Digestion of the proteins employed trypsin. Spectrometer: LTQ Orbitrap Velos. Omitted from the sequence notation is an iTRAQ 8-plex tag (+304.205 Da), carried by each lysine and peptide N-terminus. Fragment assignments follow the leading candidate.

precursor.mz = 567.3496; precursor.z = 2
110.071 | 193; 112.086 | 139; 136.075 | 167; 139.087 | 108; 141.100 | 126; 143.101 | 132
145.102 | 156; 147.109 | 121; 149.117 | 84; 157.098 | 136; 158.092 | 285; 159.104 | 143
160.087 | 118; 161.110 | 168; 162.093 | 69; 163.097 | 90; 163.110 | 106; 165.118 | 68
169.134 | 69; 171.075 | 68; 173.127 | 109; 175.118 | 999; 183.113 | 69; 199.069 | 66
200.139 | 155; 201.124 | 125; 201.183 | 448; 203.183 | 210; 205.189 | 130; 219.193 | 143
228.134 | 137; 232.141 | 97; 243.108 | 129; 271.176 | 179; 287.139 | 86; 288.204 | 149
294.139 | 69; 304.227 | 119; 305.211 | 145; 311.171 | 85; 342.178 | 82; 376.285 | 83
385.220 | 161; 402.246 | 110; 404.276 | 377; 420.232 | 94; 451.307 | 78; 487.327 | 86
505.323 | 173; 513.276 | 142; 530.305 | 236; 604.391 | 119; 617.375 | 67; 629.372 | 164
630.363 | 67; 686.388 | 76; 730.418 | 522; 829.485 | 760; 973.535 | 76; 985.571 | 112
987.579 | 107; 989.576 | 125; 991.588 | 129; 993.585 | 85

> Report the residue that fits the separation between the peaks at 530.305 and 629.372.
Measured gap 99.067 versus residue mass 99.068: a match to valine (V).

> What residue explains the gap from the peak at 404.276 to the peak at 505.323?
The distance between the peaks is 101.047, which fits the residue mass of threonine (T), 101.048.

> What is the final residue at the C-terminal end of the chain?
Arginine, written R.

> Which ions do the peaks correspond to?
112.086: imm(R-NH3), 158.092: y1-NH3, 173.127: internal TV-CO, 175.118: y1, 183.113: internal TV-H2O, 200.139: internal VQ-CO, 201.124: internal TV, 228.134: internal VQ, 243.108: internal QN, 271.176: y2-NH3, 288.204: y2, 305.211: intact tag, 342.178: internal VQN, 376.285: a1, 385.220: y3-NH3, 402.246: y3, 404.276: b1, 487.327: b2-H2O, 505.323: b2, 513.276: y4-NH3, 530.305: y4, 604.391: b3, 629.372: y5, 730.418: y6, 829.485: b5-NH3

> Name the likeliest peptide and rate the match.
VTVQNLR
How sure: almost certain, 98%
Other contenders: none

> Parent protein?
Large ribosomal subunit protein uL3m (PTTT1_LOCUS45416, A0A8J9SEJ7), residues 190 to 196.

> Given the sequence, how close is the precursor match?
That is an error of -2.2 ppm, since the calculated m/z is 567.3508.

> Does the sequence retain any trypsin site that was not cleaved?
Missed cleavages: none.